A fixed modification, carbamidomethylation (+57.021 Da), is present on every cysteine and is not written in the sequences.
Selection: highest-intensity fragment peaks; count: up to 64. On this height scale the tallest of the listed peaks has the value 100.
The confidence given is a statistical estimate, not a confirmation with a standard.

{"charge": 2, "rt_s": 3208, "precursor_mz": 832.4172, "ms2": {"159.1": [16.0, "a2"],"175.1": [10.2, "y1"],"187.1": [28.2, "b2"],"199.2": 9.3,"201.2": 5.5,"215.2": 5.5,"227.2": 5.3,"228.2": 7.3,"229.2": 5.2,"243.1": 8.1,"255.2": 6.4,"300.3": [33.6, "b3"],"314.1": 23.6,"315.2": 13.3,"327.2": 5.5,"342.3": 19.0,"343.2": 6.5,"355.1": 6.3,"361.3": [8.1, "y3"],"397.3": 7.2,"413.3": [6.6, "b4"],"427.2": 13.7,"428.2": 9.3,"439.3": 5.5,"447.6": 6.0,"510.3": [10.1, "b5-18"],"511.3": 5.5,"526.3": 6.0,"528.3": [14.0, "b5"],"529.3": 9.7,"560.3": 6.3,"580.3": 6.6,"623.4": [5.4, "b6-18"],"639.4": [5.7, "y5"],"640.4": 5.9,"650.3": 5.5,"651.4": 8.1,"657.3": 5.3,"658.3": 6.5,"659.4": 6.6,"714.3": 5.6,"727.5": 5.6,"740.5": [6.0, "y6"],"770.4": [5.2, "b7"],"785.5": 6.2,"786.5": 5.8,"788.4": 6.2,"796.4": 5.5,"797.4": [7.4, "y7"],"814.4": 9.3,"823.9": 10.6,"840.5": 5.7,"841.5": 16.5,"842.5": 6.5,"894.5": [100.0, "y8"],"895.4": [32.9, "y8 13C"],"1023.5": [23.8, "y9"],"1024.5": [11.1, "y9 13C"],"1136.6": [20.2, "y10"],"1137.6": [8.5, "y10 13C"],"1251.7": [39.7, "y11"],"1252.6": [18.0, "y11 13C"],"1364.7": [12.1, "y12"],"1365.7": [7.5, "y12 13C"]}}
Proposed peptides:
1. SVLIDLEPGTM(+31.99)DSVR (confidence 0.85)
2. something else (confidence 0.15)
Modified residues: dioxidation on M11
Molecular formula: C69H118N18O27S
Share of listed intensity explained: 57%
Cleavages seen: 11 of 14
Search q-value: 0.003
Protein: Tubulin beta chain (TB927.1.2330, Q4GYY6)
Taxon: Trypanosoma brucei
Precursor neutral mass: 1662.820 Da

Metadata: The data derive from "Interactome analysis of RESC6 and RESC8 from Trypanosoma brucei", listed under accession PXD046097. The material is from Trypanosoma brucei. Recorded for this sample: strain: procyclic form 29-13; material: mitochondrial extract; extract: streptavidin pulldown of biotinylated proteins; genotype: RESC6-TurboID, RESC14 RNAi. Proteolysis: trypsin. How were the spectra acquired? On Orbitrap Fusion Lumos, using HCD. Fragment masses are of low resolution, good to about 0.5 m/z.